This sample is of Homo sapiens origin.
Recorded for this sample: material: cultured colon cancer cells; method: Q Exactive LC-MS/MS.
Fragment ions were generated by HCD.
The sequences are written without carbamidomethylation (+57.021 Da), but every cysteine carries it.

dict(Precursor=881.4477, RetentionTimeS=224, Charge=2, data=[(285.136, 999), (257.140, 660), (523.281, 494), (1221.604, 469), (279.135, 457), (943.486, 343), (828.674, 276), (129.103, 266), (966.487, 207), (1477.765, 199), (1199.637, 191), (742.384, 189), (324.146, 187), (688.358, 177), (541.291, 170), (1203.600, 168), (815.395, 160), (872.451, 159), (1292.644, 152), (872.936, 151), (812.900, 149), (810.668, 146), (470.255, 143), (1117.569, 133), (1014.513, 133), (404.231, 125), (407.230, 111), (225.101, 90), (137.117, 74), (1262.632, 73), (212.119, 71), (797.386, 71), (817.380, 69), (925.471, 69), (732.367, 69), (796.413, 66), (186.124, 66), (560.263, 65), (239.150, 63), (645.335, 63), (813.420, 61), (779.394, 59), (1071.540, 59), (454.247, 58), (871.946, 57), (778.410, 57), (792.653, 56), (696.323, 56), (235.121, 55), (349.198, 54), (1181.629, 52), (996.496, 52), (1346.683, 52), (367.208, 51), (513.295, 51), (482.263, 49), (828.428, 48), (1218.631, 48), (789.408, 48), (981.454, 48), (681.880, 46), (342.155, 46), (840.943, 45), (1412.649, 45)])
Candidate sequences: {"HFGKAPGTPHSHTKPY": "99%"}
Mods: none
Formula: C81H116N24O21
Precursor mass error: +3.5 ppm
Matched intensity: 67%
Bonds covered: 9 of 15
Taxon: Homo sapiens
Order not fixed by the main ion series: H1-F2, P6-T8, P9-H10, H12-T13, P15-Y16
Peak identities:
y2	279.14
y3	407.23
y5	645.34
y6	732.37
y8	966.49
y11	1221.60
y12	1292.64
y14	1477.77
b2	285.14
b3	342.16
b4	470.26
b5	541.29
b8	796.41
b11	1117.57
b14^2+	742.38
y11-18	1203.60
b3-18	324.15
b5-18	523.28
b8-18	778.41
b8-17	779.39
a2	257.14
a5	513.30
parent-18^2+	872.45
parent-17^2+	872.94
GK internal	186.12
HS internal	225.10
PH internal	235.12
HTK-18 internal	349.20
HTK internal	367.21
FGKA internal	404.23
PHSHT internal	560.26
PHSHTK internal	688.36